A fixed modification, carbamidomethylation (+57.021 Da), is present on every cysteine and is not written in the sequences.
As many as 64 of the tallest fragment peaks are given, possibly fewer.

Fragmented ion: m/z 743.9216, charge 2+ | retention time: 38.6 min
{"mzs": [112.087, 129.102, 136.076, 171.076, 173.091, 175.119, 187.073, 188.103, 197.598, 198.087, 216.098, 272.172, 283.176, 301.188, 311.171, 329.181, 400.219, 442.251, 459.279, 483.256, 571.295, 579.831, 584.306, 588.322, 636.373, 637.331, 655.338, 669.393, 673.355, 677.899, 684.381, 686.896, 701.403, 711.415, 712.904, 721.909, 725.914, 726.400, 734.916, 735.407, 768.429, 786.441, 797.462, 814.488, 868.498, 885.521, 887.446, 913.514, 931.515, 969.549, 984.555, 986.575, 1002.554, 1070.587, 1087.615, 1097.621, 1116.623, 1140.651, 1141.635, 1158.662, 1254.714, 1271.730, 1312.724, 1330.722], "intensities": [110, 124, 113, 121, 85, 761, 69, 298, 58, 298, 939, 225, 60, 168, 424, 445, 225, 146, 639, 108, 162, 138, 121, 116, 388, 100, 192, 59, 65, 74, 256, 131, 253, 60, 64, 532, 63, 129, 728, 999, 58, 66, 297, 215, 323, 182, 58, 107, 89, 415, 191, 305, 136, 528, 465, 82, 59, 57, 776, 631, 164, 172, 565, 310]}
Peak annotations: 175.119 [y1+]; 459.279 [y4+]; 588.322 [y5+]; 701.403 [y6+]; 814.488 [y7+]; 885.521 [y8+]; 986.575 [y9+]; 1087.615 [y10+]; 1158.662 [y11+]; 579.831 [y11++]; 1271.730 [y12+]; 636.373 [y12++]; 686.896 [y13++]; 216.098 [b2+]; 329.181 [b3+]; 400.219 [b4+]; 673.355 [b7+]; 786.441 [b8+]; 1312.724 [b13+]; 442.251 [y4-NH3+]; 571.295 [y5-NH3+]; 684.381 [y6-NH3+]; 797.462 [y7-NH3+]; 868.498 [y8-NH3+]; 969.549 [y9-NH3+]; 1070.587 [y10-NH3+]; 1140.651 [y11-H2O+]; 1141.635 [y11-NH3+]; 1254.714 [y12-NH3+]; 677.899 [y13-H2O++]; 198.087 [b2-H2O+]; 311.171 [b3-H2O+]; 483.256 [b5-H2O+]; 584.306 [b6-H2O+]; 655.338 [b7-H2O+]; 768.429 [b8-H2O+]; 188.103 [a2+]; 301.188 [a3+]; 734.916 [p-H2O++]; 735.407 [p-NH3++]; 173.091 [int AT]; 112.087 [imm R-NH3]
Possible sequences:
1. NTIATTAILEAGRR [99%]
Monoisotopic mass: 1485.8263 Da; Error: +1.6 ppm; Matched intensity: 83%; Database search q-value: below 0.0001; Protein match: Gfo/Idh/MocA-like oxidoreductase N-terminal domain-containing protein (SMACR_06595, A0A8S8ZXE7); Species: Sordaria macrospora; Stretches of unproven order: A11-R13

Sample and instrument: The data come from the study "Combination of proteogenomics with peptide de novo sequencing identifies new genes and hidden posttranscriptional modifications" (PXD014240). Taxon: Sordaria macrospora. Conditions of this sample: strain: R19027 (wild type); genotype: wild type; genome: PRJNA391581; material: mycelium; time: 7 days; medium: BMM liquid medium; method: trypsin digestion, pH 8. Digested with trypsin.